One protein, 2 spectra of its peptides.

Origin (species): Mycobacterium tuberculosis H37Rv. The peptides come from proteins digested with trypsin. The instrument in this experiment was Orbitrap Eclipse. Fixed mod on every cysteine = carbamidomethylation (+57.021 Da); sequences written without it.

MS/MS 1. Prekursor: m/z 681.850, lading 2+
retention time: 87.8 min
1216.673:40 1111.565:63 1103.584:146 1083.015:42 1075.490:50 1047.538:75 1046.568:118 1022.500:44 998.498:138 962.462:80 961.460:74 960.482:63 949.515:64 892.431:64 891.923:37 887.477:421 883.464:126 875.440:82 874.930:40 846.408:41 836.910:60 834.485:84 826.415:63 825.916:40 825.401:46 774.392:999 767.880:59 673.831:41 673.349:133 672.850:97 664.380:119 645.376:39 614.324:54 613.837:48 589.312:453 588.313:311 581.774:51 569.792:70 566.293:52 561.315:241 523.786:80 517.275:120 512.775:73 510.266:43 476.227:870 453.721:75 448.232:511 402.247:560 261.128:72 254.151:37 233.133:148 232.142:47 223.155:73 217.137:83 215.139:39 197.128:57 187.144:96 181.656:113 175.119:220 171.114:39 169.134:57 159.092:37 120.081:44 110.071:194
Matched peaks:
y1: 175.119
y4: 402.247
y5: 517.275
y6: 588.313
y7: 774.392
y8: 887.477
y9^2: 512.775
y11^2: 569.792
b5: 476.227
b6: 589.312
b9: 961.460
b11: 1075.490
a2: 197.128
a3: 254.151
a5: 448.232
a6: 561.315
p-H2O^2: 672.850
internal-LG: 171.114
H immonium: 110.071
W immonium: 159.092
p-H2O^2 iso1: 673.349
b9 iso1: 962.462
Sequence: (pyro)-QLGGHIWADGGIR
Confidence: 0.99

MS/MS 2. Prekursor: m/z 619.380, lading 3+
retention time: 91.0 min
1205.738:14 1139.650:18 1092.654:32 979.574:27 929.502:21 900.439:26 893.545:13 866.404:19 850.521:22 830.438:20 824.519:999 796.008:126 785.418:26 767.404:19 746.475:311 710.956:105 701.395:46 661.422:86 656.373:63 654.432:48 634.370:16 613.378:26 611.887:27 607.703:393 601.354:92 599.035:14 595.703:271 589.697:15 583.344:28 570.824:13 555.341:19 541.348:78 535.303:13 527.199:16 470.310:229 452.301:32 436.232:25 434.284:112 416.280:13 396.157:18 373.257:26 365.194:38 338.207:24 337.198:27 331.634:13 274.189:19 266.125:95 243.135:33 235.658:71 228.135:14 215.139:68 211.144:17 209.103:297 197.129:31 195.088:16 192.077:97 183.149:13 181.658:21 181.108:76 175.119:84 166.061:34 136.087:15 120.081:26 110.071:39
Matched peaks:
y1: 175.119
y2: 274.189
y6: 654.432
y8^2: 434.284
y10^2: 555.341
y11^2: 611.887
y12^2: 661.422
y13^2: 710.956
y14^2: 746.475
y15^2: 796.008
y16^2: 824.519
y17^3: 595.703
b2: 209.103
b3: 266.125
b4: 365.194
b5: 436.232
b6: 535.303
b7: 634.370
y8-NH3: 850.521
y9-NH3: 979.574
y10-NH3: 1092.654
y11-NH3: 1205.738
a2: 181.108
a4: 337.198
p-H2O^3: 613.378
internal-PI-CO: 183.149
internal-HG: 195.088
internal-PI: 211.144
internal-LE-CO: 215.139
internal-GVA: 228.135
internal-LE: 243.135
H immonium: 110.071
Sequence: AHGVAVVILEGRPIGLVR
Confidence: 0.99

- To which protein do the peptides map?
  GMP reductase (guaB1, P9WKI3).

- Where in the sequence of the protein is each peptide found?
  AHGVAVVILEGRPIGLVR (120-137), QLGGHIWADGGIR (328-340).

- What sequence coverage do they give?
  They cover 6% of the protein, 31 of its 479 residues.